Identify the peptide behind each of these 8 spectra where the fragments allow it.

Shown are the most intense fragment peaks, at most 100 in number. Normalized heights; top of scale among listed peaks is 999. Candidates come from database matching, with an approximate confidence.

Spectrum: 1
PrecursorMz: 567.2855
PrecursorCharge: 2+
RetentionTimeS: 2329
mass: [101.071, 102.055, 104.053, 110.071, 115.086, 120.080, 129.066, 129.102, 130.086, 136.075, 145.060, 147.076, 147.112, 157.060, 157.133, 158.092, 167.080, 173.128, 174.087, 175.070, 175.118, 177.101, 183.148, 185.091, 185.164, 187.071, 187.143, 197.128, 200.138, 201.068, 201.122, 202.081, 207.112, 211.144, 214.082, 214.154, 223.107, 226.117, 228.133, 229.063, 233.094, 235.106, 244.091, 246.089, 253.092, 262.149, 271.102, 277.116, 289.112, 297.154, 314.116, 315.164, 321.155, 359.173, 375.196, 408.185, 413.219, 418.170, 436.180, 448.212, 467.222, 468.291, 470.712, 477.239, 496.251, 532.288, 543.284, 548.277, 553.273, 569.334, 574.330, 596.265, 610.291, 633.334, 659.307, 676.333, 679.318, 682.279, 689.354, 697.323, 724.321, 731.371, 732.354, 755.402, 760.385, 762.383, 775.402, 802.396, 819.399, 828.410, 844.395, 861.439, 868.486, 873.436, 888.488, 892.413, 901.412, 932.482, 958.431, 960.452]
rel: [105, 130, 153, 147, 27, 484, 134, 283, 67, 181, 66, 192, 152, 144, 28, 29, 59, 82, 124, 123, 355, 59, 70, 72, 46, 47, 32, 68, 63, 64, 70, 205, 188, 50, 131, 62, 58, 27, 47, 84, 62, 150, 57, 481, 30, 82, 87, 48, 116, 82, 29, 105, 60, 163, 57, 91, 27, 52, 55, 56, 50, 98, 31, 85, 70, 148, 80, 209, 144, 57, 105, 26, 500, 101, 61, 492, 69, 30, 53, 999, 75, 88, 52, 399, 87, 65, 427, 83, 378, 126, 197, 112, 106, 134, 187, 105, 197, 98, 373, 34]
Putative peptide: MNIVQASQSR (probable)
Marked peaks: Q immonium at 101.07, M immonium at 104.05, y(1)-17 at 158.09, y(1) at 175.12, b(2)-17 at 229.06, b(2) at 246.09, y(2) at 262.15, b(3) at 359.17, y(4) at 477.24, y(5) at 548.28, y(6)-17 at 659.31, y(6) at 676.33, y(7) at 775.40, y(8) at 888.49

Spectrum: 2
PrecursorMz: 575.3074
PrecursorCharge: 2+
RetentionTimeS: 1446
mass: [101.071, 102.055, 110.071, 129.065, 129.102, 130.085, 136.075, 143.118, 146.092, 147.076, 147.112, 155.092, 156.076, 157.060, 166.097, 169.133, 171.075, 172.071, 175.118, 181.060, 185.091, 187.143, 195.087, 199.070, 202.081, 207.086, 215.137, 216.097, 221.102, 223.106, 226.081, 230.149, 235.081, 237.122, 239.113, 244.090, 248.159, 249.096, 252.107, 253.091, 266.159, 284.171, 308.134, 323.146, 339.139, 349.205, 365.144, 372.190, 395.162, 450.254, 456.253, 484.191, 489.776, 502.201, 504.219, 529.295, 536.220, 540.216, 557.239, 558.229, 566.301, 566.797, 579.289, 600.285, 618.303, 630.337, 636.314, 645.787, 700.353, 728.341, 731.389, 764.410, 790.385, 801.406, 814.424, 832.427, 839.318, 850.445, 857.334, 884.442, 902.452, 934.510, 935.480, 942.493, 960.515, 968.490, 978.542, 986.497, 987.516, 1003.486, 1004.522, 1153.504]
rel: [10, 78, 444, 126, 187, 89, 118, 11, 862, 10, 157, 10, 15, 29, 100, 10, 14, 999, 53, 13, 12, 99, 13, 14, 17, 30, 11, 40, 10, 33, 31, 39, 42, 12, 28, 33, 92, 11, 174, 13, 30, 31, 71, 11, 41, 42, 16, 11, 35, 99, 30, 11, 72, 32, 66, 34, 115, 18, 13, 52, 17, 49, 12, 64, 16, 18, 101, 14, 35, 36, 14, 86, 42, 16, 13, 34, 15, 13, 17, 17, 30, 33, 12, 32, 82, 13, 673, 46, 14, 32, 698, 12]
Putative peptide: not identified

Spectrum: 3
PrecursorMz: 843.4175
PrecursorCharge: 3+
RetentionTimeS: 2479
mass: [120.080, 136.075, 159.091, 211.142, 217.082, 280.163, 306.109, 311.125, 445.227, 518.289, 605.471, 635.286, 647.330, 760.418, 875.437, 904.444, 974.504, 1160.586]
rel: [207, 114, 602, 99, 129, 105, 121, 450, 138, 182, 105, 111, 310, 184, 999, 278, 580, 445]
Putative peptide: no reliable match

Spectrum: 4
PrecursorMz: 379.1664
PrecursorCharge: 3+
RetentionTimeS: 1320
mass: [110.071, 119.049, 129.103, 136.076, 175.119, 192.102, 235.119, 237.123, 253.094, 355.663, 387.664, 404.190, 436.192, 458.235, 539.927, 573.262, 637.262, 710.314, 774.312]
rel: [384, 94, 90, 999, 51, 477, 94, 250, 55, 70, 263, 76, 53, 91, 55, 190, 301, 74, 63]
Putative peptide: YTPHDEM[+15.9949]AR (probable)
Marked peaks: H immonium at 110.07, Y immonium at 136.08, y(1) at 175.12, internal-PH at 235.12, a(2) at 237.12, internal-HD at 253.09, y(6)-64^2 at 355.66, y(6)^2 at 387.66, y(7)-64^2 at 404.19, y(7)^2 at 436.19, y(4)-64 at 458.24, y(5)-64 at 573.26, y(5) at 637.26, y(6) at 774.31

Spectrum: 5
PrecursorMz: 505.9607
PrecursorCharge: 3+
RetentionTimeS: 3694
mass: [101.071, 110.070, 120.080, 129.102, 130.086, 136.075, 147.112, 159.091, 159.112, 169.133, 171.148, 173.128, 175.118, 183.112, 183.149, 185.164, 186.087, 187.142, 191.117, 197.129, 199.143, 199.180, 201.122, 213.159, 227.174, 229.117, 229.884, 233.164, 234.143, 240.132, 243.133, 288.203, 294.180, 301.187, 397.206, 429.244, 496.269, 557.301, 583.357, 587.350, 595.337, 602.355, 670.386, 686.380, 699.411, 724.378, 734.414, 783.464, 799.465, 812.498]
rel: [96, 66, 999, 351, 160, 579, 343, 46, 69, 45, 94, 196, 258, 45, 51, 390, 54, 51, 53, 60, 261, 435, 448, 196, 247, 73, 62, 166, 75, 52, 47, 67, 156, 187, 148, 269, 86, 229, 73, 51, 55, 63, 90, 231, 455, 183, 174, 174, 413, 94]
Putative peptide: not identified

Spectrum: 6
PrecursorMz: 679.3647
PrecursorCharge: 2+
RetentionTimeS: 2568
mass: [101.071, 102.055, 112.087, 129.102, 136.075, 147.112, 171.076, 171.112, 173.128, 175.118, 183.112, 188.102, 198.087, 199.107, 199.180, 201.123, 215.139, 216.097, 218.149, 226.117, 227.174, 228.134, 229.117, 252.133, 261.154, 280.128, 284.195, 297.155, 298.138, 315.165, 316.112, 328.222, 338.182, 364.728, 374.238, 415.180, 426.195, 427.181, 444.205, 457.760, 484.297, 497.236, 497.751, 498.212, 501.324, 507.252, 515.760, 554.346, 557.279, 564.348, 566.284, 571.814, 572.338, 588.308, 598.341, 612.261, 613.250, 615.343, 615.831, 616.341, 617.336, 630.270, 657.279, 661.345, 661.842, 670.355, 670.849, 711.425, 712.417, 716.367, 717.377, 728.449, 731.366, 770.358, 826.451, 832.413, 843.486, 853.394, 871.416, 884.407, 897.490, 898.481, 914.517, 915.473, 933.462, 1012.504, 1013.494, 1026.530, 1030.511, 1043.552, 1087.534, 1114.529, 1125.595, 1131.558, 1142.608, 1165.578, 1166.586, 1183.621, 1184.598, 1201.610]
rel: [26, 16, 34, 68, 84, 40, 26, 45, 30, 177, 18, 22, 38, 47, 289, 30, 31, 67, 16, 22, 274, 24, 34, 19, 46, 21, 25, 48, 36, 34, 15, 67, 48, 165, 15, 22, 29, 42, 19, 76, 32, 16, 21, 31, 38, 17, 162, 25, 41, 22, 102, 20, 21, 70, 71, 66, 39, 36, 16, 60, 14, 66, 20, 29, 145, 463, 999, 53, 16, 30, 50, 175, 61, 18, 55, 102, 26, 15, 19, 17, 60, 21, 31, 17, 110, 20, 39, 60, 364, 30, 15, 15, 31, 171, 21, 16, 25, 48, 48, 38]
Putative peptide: LITPTTDNQLNK (probable)
Marked peaks: Q immonium at 101.07, y(1)-18 at 129.10, y(1) at 147.11, internal-TP-28 at 171.11, internal-TP at 199.11, a(2) at 199.18, internal-IT at 215.14, b(2) at 227.17, internal-LN at 228.13, y(2) at 261.15, b(3) at 328.22, y(3) at 374.24, internal-PTTD at 415.18, y(9)-17^2 at 507.25, y(9)^2 at 515.76, y(10)-18^2 at 557.28, y(10)^2 at 566.28, y(5) at 616.34, internal-PTTDNQ at 657.28, prec-18^2 at 670.36, prec-17^2 at 670.85, y(6) at 731.37, y(7) at 832.41, y(8) at 933.46, y(9)-18 at 1012.50, y(9)-17 at 1013.49, y(9) at 1030.51, y(10)-17 at 1114.53, y(10) at 1131.56
Further peaks fit a co-eluting peptide: QSVEADINGLRR (2+, m/z 679.36): y(1) at 175.12, b(2) at 216.10, b(3) at 315.17, b(4) at 444.21, y(4) at 501.32, b(6) at 630.27, y(6) at 728.45, y(8) at 914.52, y(9) at 1043.55

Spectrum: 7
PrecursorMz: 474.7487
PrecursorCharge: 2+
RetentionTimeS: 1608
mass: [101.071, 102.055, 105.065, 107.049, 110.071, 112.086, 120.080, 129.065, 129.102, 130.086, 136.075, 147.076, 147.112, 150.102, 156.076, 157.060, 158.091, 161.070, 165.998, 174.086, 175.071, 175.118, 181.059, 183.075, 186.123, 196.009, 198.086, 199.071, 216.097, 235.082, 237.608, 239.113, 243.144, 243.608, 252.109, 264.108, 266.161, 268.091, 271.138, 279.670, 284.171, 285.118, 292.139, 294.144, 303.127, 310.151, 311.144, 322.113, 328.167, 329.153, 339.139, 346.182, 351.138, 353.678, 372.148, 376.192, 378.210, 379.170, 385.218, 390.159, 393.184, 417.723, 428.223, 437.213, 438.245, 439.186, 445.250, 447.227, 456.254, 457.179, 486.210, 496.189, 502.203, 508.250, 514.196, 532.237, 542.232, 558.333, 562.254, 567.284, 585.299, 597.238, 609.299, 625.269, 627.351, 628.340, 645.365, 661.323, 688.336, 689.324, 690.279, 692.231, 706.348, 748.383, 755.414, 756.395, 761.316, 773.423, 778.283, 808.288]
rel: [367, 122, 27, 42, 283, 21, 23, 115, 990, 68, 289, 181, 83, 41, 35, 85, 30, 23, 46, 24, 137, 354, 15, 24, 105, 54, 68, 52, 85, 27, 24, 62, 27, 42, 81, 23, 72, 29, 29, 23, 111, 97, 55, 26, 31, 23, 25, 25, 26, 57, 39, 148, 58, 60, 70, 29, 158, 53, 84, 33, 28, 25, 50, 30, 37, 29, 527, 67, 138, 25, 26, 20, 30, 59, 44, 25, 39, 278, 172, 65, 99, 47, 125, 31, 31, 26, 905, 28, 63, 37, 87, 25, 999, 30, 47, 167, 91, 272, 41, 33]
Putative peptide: GGKPTAFDR (probable)
Marked peaks: R-17 immonium at 112.09, F immonium at 120.08, y(1)-17 at 158.09, y(1) at 175.12, b(3) at 243.14, y(6)^2 at 353.68, y(7)^2 at 417.72, y(3) at 437.21, y(4) at 508.25, y(5) at 609.30, y(6)-18 at 688.34, y(6)-17 at 689.32, y(6) at 706.35

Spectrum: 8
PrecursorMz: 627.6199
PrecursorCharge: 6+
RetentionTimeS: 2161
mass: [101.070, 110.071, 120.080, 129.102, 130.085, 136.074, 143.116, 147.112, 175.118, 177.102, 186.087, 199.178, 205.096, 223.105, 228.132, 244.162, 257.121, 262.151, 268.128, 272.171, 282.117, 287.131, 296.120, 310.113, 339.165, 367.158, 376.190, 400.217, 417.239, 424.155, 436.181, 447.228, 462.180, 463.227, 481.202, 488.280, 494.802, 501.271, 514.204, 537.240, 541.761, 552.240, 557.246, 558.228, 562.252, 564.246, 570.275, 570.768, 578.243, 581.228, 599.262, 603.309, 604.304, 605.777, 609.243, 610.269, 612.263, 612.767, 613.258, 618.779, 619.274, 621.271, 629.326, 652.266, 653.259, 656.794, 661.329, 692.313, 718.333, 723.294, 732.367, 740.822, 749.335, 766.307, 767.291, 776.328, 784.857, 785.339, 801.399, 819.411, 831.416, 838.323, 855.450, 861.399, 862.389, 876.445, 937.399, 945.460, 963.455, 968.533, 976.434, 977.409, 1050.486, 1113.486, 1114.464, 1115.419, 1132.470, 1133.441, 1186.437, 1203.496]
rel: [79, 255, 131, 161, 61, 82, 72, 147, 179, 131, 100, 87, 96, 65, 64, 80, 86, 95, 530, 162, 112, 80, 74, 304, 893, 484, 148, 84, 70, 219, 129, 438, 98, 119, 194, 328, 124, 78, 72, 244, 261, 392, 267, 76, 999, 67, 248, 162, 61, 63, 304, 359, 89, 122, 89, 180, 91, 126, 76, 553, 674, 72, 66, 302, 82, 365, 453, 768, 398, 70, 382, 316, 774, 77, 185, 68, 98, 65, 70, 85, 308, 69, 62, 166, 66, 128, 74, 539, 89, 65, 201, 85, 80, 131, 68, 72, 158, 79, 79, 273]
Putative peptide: none found

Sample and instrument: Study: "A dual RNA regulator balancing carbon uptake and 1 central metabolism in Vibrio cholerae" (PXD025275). Derived from Vibrio cholerae O1 biovar El Tor str. N16961. The sample: material: cell lysate immunoprecipitate; genotype: wild type with SPA-tagged vcdP over-expression plasmid; treatment: anti-FLAG pull-down; medium: LB; time: mid-log phase. Digestion enzyme: trypsin. Instrument used: Q Exactive Plus. Fragmentation used: HCD.